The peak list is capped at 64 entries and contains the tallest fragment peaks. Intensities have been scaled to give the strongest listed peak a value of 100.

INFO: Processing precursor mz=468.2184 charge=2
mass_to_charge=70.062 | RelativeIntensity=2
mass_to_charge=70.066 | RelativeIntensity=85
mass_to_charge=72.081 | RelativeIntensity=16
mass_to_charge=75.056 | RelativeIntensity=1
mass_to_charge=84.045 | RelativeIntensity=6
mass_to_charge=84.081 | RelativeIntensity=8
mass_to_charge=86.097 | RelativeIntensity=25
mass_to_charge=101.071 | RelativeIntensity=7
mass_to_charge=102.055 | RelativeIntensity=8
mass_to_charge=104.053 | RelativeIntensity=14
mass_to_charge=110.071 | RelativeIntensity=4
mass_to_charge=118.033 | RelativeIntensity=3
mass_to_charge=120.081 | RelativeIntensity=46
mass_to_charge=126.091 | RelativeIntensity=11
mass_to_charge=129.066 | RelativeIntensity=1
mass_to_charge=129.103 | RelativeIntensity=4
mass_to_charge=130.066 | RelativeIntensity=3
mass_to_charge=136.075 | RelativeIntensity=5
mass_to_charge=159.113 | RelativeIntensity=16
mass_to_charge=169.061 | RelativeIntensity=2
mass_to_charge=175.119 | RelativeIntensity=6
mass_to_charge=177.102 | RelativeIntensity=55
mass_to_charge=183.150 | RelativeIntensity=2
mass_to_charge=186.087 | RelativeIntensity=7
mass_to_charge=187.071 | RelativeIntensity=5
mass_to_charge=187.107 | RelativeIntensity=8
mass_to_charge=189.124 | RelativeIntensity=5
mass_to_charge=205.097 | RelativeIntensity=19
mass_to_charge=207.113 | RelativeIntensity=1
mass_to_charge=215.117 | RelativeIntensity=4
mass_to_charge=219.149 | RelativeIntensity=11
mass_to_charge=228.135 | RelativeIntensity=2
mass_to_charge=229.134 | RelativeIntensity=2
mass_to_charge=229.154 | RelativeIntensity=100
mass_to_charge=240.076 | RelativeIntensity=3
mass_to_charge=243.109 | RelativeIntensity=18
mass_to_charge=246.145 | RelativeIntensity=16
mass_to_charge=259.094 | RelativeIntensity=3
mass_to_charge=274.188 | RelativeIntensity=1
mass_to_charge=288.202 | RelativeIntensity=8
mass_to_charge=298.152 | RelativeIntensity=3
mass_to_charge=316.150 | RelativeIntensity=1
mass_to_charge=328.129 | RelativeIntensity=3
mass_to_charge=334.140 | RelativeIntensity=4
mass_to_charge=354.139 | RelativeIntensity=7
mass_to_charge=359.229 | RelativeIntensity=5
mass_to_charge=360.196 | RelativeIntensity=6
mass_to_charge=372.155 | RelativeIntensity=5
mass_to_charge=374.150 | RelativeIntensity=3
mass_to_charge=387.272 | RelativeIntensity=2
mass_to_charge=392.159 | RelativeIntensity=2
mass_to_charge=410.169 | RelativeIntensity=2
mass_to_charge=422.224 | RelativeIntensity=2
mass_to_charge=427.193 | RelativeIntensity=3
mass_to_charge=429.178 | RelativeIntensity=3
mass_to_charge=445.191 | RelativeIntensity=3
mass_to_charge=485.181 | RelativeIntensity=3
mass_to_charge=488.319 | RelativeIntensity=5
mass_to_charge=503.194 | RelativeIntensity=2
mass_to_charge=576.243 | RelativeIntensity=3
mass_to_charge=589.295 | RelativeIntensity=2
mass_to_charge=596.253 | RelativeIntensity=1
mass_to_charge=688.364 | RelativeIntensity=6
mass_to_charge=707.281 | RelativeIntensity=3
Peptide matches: {"GFEGGQMPL": 0.80, "GFEGGQMPI": 0.10, "other": 0.10}
The I/L forms fit the peaks equally well.
Neutral mass: 934.422 Da
Fragment annotation for the first candidate: {"y2": 229.15, "immonium P": 70.07, "a2": 177.10, "immonium F": 120.08, "immonium L/I": 86.10, "b2": 205.10, "int(GGQ)": 243.11, "immonium M": 104.05, "immonium E": 102.06, "immonium Q": 101.07, "int(GQ)": 186.09, "immonium E-H2O": 84.05, "y3": 360.20, "int(EG)": 187.07, "b3": 334.14, "b7": 707.28, "int(GGQM)": 374.15, "b6": 576.24, "int(EG-H2O)": 169.06}

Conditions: Conditions of this sample: method: data-dependent acquisition. Digested with trypsin. Which fragmentation method? HCD.